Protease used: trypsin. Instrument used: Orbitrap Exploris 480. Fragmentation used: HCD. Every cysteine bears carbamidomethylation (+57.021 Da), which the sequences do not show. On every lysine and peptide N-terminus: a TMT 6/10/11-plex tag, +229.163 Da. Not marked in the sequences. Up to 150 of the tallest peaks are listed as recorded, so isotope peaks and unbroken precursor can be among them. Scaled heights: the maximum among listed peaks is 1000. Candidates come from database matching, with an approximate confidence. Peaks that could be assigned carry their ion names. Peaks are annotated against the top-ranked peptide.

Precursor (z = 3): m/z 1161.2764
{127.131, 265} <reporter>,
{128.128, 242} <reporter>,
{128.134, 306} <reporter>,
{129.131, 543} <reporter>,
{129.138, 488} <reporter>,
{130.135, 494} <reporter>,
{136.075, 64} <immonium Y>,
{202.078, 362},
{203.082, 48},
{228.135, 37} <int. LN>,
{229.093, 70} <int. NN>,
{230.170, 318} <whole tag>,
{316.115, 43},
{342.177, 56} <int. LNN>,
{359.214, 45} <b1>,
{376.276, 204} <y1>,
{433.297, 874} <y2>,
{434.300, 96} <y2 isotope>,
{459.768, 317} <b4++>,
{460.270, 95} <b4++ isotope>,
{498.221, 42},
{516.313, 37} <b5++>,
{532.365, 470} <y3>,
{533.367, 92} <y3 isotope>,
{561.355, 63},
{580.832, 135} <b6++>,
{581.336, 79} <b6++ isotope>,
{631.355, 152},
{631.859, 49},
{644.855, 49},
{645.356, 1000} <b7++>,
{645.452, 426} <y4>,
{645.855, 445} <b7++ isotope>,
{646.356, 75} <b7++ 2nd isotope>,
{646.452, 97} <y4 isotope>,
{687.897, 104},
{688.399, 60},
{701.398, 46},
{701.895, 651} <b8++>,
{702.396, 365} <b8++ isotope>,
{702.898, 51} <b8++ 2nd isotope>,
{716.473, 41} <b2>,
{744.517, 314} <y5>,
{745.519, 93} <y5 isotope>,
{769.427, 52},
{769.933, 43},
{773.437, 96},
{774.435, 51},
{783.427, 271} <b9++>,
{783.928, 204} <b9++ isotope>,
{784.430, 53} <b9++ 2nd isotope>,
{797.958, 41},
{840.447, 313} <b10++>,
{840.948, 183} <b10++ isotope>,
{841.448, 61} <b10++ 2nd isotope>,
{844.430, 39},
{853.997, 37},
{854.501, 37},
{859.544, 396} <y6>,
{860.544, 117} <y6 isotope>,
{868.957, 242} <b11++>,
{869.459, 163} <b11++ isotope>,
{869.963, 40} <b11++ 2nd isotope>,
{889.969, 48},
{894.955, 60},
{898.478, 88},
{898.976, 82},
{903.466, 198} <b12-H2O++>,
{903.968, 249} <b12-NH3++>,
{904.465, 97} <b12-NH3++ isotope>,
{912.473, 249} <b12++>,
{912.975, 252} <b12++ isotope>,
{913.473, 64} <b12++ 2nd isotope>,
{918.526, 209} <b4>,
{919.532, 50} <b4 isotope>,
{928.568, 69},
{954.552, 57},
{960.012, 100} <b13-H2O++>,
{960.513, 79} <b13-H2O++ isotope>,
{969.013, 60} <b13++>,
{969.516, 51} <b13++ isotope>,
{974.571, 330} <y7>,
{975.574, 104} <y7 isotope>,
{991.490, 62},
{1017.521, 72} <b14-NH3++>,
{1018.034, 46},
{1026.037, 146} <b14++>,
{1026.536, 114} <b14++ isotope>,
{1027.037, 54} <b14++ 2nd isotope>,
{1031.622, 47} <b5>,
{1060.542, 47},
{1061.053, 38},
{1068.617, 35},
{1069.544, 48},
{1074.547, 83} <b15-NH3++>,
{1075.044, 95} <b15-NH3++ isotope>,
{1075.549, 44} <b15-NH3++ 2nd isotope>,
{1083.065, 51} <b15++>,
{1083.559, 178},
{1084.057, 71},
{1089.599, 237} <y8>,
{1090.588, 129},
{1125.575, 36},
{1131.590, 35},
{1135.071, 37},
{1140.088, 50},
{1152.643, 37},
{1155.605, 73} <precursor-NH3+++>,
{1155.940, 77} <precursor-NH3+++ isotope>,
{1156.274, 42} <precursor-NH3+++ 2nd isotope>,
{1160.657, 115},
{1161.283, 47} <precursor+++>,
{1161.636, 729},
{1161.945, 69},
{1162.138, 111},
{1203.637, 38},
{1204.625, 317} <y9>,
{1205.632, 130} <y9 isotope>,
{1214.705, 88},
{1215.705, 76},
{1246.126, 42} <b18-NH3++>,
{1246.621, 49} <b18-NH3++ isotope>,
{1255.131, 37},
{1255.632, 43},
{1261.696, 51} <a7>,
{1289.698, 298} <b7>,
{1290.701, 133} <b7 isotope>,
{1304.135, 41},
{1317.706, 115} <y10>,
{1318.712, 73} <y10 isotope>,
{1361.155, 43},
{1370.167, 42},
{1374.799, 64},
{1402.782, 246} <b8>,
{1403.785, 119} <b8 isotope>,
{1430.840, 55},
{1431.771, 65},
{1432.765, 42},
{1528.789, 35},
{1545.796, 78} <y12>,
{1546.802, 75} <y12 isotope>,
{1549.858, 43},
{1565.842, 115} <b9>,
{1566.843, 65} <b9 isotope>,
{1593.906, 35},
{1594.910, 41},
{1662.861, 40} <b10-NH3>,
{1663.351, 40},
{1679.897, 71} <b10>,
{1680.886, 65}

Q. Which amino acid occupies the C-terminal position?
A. Lysine (K)

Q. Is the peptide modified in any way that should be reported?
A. Yes, it has deamidation on N19.

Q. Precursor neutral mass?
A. Take the m/z, subtract 1.00728, multiply what remains by 3, and you get 3480.807 Da.

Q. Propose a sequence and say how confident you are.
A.
1. EKSDLEEIYNGSLNNLDDN[+0.9840]DVLVGK: firm, 99%